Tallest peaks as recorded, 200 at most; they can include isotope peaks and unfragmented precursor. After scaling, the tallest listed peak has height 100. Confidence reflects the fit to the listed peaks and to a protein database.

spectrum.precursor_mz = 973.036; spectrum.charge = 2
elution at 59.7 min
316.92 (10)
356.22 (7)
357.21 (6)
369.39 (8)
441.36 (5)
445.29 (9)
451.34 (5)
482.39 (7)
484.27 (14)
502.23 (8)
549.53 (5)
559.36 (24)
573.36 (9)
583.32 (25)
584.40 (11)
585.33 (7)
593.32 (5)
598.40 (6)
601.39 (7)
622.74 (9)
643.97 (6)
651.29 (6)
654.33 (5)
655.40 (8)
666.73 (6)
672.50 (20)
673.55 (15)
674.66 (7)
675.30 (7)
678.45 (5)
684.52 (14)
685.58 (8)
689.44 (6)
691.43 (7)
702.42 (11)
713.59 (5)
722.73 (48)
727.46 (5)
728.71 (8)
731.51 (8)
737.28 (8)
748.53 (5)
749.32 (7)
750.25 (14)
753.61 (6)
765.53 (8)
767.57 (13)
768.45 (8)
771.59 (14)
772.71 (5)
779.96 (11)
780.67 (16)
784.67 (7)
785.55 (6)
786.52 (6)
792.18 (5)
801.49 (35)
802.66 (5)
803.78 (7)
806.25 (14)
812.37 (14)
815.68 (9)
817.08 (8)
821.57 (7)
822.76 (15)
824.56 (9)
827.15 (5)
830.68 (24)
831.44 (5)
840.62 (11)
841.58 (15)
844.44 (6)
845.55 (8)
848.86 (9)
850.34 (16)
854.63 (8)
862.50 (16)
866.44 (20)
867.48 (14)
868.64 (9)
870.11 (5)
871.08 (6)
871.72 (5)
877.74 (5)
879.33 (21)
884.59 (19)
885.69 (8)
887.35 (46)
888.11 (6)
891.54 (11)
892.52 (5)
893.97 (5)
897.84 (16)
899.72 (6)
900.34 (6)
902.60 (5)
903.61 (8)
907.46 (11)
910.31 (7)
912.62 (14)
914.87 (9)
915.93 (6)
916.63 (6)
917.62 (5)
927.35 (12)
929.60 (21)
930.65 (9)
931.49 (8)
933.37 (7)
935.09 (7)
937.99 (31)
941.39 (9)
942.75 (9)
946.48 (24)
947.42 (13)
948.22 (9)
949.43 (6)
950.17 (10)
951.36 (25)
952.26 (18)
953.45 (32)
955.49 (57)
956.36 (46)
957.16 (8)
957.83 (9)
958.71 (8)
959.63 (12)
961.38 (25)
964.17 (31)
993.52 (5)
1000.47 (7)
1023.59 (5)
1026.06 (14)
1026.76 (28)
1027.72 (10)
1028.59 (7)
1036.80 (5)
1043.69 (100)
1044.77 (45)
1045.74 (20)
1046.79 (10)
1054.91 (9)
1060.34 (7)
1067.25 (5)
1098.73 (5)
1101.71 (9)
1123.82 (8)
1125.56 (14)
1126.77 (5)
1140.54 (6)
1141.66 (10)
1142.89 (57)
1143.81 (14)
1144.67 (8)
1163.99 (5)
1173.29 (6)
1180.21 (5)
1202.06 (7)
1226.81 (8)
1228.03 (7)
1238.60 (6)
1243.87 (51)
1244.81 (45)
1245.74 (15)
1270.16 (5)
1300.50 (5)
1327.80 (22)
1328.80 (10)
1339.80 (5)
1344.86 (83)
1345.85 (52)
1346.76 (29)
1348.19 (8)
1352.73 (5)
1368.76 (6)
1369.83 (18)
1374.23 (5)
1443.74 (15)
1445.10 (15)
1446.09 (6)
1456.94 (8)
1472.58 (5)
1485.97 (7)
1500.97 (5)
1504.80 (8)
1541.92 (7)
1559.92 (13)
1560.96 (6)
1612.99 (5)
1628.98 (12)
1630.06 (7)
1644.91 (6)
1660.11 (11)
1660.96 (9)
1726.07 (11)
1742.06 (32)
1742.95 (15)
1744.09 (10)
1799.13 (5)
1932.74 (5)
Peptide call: ATLTDVTTVNQEINKLGK
Chance of being right: 0.99
Mods: none; Molecular formula: C83H145N23O30; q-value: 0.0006; Order taken from the database: T4-D5
Matched peaks: 445.29: y4, 559.36: y5 +N, 672.50: y6 +I, 801.49: y7 +E, 929.60: y8 +Q, 1043.69: y9 +N, 1142.89: y10 +V, 1243.87: y11 +T, 622.74: y11(2+), 1344.86: y12 +T, 1443.74: y13 +V, 722.73: y13(2+), 1660.11: y15 +TD, 830.68: y15(2+), 887.35: y16(2+) +L, 937.99: y17(2+) +T, 502.23: b5, 601.39: b6 +V, 702.42: b7 +T, 902.60: b9 +TV, 1500.97: b14, 1628.98: b15 +K, 1742.06: b16 +L, 1799.13: b17 +G, 912.62: y8-NH3, 1226.81: y11-NH3, 1327.80: y12-NH3, 1541.92: y14-NH3, 369.39: b4-H2O, 484.27: b5-H2O, 583.32: b6-H2O, 684.52: b7-H2O, 884.59: b9-H2O, 1368.76: b13-H2O, 1369.83: b13-NH3, 573.36: a6, 964.17: precursor-H2O(2+), 584.40: b6-H2O 13C, 685.58: b7-H2O 13C, 802.66: y7 13C, 885.69: b9-H2O 13C, 930.65: y8 13C, 1044.77: y9 13C, 1143.81: y10 13C, 1244.81: y11 13C, 1328.80: y12-NH3 13C, 1345.85: y12 13C, 1630.06: b15 13C, 1660.96: y15 13C, 1742.95: b16 13C

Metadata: The analysed material came from Clostridioides difficile 050-P50-2011. Peptides were generated by digestion with trypsin. The measurements used LTQ Orbitrap Elite as the mass spectrometer and CID for fragmentation. MS2 resolution: low (0.5 m/z tolerance).